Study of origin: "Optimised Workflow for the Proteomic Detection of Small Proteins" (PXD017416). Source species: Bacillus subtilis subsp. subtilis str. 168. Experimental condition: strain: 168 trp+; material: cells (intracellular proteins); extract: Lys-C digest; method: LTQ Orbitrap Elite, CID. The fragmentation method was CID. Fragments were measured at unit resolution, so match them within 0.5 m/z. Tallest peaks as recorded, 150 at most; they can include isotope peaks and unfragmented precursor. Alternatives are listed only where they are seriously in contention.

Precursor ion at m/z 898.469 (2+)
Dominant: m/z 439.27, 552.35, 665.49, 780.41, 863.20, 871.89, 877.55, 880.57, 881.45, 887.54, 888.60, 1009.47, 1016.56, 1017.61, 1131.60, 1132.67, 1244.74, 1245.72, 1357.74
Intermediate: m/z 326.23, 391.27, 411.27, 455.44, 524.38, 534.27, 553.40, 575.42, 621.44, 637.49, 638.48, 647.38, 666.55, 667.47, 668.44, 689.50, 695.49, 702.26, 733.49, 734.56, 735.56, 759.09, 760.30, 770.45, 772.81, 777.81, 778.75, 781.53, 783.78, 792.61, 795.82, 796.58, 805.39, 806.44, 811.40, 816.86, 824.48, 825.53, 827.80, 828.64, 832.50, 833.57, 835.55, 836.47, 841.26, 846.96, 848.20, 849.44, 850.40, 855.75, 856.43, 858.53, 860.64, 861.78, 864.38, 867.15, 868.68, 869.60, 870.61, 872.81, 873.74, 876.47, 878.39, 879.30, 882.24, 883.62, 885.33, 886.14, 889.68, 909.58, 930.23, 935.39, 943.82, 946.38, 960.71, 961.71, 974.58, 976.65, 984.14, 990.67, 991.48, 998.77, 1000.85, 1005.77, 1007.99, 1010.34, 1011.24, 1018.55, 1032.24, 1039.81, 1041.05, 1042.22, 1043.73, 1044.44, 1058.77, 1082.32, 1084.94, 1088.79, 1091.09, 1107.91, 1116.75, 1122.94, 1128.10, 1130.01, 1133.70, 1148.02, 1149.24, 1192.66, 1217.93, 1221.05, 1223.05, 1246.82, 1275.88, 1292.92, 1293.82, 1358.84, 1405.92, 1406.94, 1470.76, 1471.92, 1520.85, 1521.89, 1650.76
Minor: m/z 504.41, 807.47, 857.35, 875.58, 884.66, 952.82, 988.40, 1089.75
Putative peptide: PDILLLDEPTNAIDEK
Estimated confidence: confident
Elemental formula: C79H130N18O29; Calculated mass: 1794.9251 Da; Organism: Bacillus subtilis; Observed mass: 1794.923 Da
Ion assignments: y3 at 391.27, y4 at 504.41, y5 at 575.42, y6 at 689.50, y8 at 887.54, y9 at 1016.56, y10 at 1131.60, y11 at 1244.74, y12 at 1357.74, y13 at 1470.76, b3 at 326.23, b4 at 439.27, b5 at 552.35, b6 at 665.49, b7 at 780.41, b8 at 909.58, b13 at 1405.92, b14 at 1520.85, y8-H2O at 869.60, b6-H2O at 647.38, a4 at 411.27, a5 at 524.38, a6 at 637.49, b5+i at 553.40, b6+i at 666.55, b7+i at 781.53, y8+i at 888.60, y9+i at 1017.61, y10+i at 1132.67, y11+i at 1245.72, y12+i at 1358.84, b13+i at 1406.94, y13+i at 1471.92, b14+i at 1521.89